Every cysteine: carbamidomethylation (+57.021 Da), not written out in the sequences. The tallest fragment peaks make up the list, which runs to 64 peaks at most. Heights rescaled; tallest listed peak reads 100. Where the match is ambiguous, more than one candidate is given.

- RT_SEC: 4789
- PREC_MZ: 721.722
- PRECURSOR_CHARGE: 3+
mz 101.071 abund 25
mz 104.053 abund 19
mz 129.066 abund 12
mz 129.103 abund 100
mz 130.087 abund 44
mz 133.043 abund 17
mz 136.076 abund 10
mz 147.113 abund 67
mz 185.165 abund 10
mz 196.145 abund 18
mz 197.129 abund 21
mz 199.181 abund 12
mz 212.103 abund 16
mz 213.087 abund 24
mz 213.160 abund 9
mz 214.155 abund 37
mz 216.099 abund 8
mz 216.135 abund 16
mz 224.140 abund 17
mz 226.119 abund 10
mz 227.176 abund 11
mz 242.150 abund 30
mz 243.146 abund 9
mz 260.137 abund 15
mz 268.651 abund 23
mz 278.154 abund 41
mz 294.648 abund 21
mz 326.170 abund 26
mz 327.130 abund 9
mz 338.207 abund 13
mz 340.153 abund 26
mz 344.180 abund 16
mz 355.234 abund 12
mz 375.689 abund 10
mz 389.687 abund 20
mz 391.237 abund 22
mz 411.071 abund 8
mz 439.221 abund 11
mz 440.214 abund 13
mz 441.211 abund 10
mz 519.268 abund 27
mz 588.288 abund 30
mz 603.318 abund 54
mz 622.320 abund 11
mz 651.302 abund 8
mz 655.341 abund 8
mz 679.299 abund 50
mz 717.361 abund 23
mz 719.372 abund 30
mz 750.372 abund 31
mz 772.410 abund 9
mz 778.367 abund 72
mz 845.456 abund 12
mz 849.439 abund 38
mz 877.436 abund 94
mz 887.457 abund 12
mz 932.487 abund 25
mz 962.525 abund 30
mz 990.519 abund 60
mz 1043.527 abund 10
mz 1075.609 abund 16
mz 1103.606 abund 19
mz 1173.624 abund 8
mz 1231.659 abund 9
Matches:
1. RAYQCVVLLQSKNPDIMK	99%
Mods: only the fixed ones
Monoisotopic mass: 2162.1340 Da
Bond coverage: 13 of 17
From protein: Arginine--tRNA ligase, cytoplasmic (Rars1, Q9D0I9)
Precursor neutral mass: 2162.144 Da
Fragment assignments: 147.113: y1; 278.154: y2; 391.237: y3; 603.318: y5; 717.361: y6; 845.456: y7; 932.487: y8; 1173.624: y10; 519.268: b4; 260.137: b4++; 679.299: b5; 340.153: b5++; 778.367: b6; 389.687: b6++; 877.436: b7; 439.221: b7++; 990.519: b8; 1103.606: b9; 1231.659: b10; 129.103: y1-H2O; 130.087: y1-NH3; 1043.527: y9-NH3; 772.410: b13-NH3++; 651.302: a5; 750.372: a6; 849.439: a7; 962.525: a8; 1075.609: a9; 185.165: internal-VL-CO; 199.181: internal-LL-CO; 212.103: internal-NP; 213.087: internal-PD; 213.160: internal-VL; 214.155: internal-LQ-CO; 216.099: internal-QS; 216.135: internal-SK; 227.176: internal-LL; 242.150: internal-LQ; 243.146: internal-KN; 326.170: internal-PDI; 327.130: internal-NPD; 355.234: internal-LLQ; 440.214: internal-NPDI; 101.071: imm(Q); 104.053: imm(M); 133.043: imm(C(cam)); 136.076: imm(Y)

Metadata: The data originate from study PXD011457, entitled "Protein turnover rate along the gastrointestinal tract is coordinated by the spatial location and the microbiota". Material from Mus musculus was analysed. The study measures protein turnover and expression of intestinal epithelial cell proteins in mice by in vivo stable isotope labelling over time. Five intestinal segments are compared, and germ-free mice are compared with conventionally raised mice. Sample details: fraction: SAX fraction pH 11. Protease used: trypsin. Fragmentation was done with HCD.